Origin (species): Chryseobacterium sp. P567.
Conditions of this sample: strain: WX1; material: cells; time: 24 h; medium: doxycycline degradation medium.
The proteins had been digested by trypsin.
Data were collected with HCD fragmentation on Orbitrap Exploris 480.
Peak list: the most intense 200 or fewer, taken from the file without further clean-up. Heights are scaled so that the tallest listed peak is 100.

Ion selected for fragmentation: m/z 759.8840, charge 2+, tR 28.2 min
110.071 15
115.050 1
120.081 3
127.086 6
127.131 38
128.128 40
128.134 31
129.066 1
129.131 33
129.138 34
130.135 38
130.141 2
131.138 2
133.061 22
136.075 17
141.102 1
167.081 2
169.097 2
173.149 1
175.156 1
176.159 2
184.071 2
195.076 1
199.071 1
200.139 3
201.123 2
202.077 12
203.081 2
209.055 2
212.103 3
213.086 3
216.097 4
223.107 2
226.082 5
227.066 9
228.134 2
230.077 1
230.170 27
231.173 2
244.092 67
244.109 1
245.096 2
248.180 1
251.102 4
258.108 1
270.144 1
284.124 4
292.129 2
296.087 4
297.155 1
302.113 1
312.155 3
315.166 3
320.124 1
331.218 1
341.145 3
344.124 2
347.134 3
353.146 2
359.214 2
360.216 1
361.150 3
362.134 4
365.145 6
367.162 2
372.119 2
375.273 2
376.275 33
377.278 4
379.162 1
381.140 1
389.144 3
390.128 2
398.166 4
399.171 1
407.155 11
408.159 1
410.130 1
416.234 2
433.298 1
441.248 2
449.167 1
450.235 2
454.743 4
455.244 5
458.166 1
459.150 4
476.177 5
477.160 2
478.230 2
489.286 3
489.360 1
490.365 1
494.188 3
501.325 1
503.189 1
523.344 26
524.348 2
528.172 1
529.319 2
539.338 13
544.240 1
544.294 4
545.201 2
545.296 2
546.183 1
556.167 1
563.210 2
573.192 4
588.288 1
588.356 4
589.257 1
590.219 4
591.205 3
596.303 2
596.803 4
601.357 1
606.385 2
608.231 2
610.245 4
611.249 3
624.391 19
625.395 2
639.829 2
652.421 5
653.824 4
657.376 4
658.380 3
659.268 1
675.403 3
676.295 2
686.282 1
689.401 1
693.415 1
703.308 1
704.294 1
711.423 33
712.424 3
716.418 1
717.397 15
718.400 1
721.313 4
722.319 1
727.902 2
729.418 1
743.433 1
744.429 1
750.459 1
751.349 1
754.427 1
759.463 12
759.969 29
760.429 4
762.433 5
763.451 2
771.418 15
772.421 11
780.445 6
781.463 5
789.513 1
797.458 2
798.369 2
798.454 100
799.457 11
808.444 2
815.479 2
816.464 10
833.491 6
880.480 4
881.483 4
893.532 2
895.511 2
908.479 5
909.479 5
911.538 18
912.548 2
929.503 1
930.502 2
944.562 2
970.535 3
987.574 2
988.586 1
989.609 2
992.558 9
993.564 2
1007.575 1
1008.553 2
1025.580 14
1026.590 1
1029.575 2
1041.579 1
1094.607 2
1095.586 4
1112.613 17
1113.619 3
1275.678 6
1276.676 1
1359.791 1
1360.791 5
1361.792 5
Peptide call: DQYSNISSTFK(+229.16)
How sure: 99%
Other contenders: none close
Modified residues: a TMT 6/10/11-plex tag on K11
Molecular formula: C64[13C]4H104N15[15N]O23
Calculated monoisotopic mass: 1517.7565 Da
Bonds covered: 9 of 10
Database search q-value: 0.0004
Precursor neutral mass: 1517.753 Da
Residues whose order the peaks leave open: D1-Q2
Peak labels: 376.275: y1+; 523.344: y2+; 624.391: y3+; 711.423: y4+; 798.454: y5+; 911.538: y6+; 1025.580: y7+; 1112.613: y8+; 1275.678: y9+; 244.092: b2+; 407.155: b3+; 494.188: b4+; 608.231: b5+; 721.313: b6+; 606.385: y3-H2O+; 693.415: y4-H2O+; 780.445: y5-H2O+; 893.532: y6-H2O+; 1007.575: y7-H2O+; 1008.553: y7-NH3+; 1094.607: y8-H2O+; 1095.586: y8-NH3+; 226.082: b2-H2O+; 227.066: b2-NH3+; 389.144: b3-H2O+; 390.128: b3-NH3+; 476.177: b4-H2O+; 477.160: b4-NH3+; 590.219: b5-H2O+; 591.205: b5-NH3+; 703.308: b6-H2O+; 704.294: b6-NH3+; 216.097: a2+; 379.162: a3+; 200.139: internal-NI-CO; 201.123: internal-IS; 223.107: internal-YS-CO; 228.134: internal-NI; 251.102: internal-YS; 292.129: internal-QY; 297.155: internal-SNI-H2O; 315.166: internal-SNI; 347.134: internal-YSN-H2O; 365.145: internal-YSN; 478.230: internal-YSNI; 120.081: imm F; 136.075: imm Y; 230.170: whole tag; 127.131: tag reporter; 128.128: tag reporter; 128.134: tag reporter; 129.131: tag reporter; 129.138: tag reporter; 130.135: tag reporter; 130.141: tag reporter; 131.138: tag reporter; 231.173: whole tag M+1; 245.096: b2+ M+1; 377.278: y1+ M+1; 408.159: b3+ M+1; 524.348: y2+ M+1; 625.395: y3+ M+1; 712.424: y4+ M+1; 722.319: b6+ M+1; 799.457: y5+ M+1; 912.548: y6+ M+1; 1026.590: y7+ M+1; 1113.619: y8+ M+1; 1276.676: y9+ M+1